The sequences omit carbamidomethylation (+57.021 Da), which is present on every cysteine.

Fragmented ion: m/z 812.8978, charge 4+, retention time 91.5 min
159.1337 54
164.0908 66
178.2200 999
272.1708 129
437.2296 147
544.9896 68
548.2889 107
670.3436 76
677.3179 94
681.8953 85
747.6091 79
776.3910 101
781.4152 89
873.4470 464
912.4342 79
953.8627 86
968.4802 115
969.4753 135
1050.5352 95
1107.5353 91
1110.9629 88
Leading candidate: ISMK(gg)NLLNHPWIMQDYNYPVEWQSK, 0.90
Modified residues: a diglycine remnant of ubiquitin on K4
Calculated monoisotopic mass: 3247.5583 Da
Error: +1.2 ppm
Bond coverage: 6 of 24
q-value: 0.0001
From protein: Maternal embryonic leucine zipper kinase (MELK, Q14680)
Measured neutral mass: 3247.562 Da
Assigned peaks: y7 (873.45); y7²⁺ (437.23); b15²⁺ (968.48); y4 (548.29); y6 (776.39); y5 (677.32); b12²⁺ (781.42); b5-H2O (670.34)

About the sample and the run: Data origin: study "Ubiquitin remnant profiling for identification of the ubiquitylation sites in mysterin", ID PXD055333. Species: Homo sapiens. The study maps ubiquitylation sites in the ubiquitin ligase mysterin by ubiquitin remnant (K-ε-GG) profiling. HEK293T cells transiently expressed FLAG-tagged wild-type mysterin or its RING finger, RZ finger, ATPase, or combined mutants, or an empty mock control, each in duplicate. Sample details: strain: HEK293T; material: cells; genotype: mysterin RING finger mutant (H4014N) overexpression; extract: K-ε-GG ubiquitin remnant peptide enrichment. Digestion enzyme: trypsin. The instrument was Orbitrap Fusion Lumos, and the fragmentation method was HCD.